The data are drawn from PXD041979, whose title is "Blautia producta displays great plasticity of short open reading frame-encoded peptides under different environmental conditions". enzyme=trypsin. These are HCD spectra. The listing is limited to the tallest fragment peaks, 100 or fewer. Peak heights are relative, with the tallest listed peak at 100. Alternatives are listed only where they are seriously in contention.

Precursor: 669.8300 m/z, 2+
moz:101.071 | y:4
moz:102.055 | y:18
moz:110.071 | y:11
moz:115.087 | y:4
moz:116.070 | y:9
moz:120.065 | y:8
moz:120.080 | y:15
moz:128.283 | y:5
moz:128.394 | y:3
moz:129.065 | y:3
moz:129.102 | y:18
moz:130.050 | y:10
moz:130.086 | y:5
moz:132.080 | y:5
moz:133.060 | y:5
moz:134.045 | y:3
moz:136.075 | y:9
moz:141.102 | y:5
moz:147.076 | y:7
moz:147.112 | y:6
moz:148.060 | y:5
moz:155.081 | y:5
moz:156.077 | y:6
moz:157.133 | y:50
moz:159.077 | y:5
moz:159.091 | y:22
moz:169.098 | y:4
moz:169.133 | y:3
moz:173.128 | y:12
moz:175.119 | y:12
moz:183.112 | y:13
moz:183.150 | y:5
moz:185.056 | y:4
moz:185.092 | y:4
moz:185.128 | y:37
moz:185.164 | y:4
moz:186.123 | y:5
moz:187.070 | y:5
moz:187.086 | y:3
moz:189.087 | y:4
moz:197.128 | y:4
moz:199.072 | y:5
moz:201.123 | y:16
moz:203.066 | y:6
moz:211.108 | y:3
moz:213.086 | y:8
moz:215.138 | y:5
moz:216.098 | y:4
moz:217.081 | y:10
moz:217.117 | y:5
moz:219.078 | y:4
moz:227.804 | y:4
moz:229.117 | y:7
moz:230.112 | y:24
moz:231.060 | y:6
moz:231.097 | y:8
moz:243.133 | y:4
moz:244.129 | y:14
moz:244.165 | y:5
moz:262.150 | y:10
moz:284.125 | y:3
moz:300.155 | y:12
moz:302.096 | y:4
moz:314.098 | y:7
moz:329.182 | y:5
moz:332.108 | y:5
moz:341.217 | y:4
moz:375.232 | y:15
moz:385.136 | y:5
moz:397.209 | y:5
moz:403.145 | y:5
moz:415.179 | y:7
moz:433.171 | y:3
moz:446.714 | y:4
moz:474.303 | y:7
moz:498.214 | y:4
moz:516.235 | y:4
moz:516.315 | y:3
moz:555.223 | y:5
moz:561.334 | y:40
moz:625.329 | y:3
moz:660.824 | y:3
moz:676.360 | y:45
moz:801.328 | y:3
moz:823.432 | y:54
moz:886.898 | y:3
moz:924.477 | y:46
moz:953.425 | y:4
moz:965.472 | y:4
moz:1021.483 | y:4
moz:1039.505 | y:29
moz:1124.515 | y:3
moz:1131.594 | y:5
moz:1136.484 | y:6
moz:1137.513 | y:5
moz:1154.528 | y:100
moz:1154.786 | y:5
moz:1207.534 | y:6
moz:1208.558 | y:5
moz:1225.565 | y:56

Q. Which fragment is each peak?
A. 175.119: y1, 262.150: y2, 375.232: y3, 474.303: y4, 561.334: y5, 676.360: y6, 823.432: y7, 924.477: y8, 1039.505: y9, 1154.528: y10, 1225.565: y11, 185.128: b2, 300.155: b3, 415.179: b4, 516.235: b5, 1021.483: y9-H2O, 1137.513: y10-NH3, 498.214: b5-H2O, 157.133: a2, 660.824: precursor-H2O²⁺, 159.077: int. AD-CO, 173.128: int. LS-CO, 183.112: int. LS-H2O, 185.056: int. DS-H2O, 187.070: int. AD, 189.087: int. DT-CO, 199.072: int. DT-H2O, 201.123: int. LS, 203.066: int. DS, 217.081: int. DT, 231.060: int. DD, 302.096: int. ADD, 314.098: int. DDT-H2O, 332.108: int. DDT, 403.145: int. ADDT, 120.080: imm(F)

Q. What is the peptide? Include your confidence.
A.
1. IADDTFDSVLSR	0.99

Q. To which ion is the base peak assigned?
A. m/z 1154.528 is labelled y10, which refers to the last 10 residues (DDTFDSVLSR), charge 1+.

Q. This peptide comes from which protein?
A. Cyclodeaminase/cyclohydrolase family protein (GXM18_01165, A0ABX6J2B3), residues 196 to 207.

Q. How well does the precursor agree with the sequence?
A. -0.6 ppm, based on a calculated m/z of 669.8304.